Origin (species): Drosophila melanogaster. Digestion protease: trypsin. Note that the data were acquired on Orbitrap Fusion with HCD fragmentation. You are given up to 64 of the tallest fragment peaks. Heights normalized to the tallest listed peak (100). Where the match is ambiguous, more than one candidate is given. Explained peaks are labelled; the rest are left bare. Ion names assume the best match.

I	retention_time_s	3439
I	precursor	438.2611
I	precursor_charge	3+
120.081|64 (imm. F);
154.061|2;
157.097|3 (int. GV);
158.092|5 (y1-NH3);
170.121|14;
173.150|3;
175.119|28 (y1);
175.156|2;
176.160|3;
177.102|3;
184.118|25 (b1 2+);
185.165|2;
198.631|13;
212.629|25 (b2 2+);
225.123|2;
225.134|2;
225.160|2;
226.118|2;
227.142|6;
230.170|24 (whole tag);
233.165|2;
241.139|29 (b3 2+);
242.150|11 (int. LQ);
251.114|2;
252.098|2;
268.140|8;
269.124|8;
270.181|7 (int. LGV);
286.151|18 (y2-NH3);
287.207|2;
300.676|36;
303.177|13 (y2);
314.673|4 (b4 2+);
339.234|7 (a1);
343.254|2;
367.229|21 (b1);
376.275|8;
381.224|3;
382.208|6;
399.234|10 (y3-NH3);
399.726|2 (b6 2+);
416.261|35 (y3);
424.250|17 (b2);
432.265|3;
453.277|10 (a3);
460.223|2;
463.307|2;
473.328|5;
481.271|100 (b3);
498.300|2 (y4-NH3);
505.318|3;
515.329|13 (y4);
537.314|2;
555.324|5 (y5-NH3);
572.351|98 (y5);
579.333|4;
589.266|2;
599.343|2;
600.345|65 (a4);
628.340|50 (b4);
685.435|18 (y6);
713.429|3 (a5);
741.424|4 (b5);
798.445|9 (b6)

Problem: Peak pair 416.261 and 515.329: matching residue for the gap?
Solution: Subtraction gives 99.068, which matches the residue mass of valine (V) (99.068).

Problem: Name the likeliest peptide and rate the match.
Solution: (+229.16)-HGGFLGVLQR
Reliability: very strong

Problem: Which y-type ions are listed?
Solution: y1, y2, y3, y4, y5 and y6.

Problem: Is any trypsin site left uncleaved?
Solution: No site was missed.